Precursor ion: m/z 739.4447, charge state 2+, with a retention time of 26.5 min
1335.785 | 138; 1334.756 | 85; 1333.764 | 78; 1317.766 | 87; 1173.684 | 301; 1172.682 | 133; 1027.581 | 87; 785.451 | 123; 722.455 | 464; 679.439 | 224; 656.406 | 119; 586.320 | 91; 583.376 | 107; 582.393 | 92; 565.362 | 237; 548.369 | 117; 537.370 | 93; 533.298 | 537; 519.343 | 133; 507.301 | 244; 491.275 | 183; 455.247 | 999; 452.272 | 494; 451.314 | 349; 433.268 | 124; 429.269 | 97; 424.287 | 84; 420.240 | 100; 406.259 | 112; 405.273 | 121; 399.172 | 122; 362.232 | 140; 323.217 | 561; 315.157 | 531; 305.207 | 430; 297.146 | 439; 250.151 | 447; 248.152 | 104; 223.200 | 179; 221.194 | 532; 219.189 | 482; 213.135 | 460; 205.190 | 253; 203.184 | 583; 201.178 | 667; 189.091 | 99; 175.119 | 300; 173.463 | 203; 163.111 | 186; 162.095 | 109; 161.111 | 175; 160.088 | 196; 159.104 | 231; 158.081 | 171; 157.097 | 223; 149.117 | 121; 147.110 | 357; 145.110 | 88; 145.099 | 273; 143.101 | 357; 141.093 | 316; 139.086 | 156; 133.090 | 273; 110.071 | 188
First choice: [iTRAQ8plex]-TIHELEK[iTRAQ8plex] (confidence 0.50)
Observed mass: 1476.875 Da
Fragment ions:
- 110.071: immonium H
- 406.259: b_1
- 451.314: y_1
- 519.343: b_2
- 656.406: b_3
- 785.451: b_4
- 1027.581: b_6

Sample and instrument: The sample was obtained from Sus scrofa domesticus. Recorded for this sample: run type: fraction series; strain: Duroc x Landrace x Large White crossbred; material: longissimus dorsi skeletal muscle; multiplexed diets: control (1.31% lysine), lysine deficiency (0.83% lysine), lysine rescue, pooled reference; fraction: 8. Enzymatic digestion was performed using trypsin. Fragmentation was carried out by HCD, with Orbitrap Fusion as the instrument.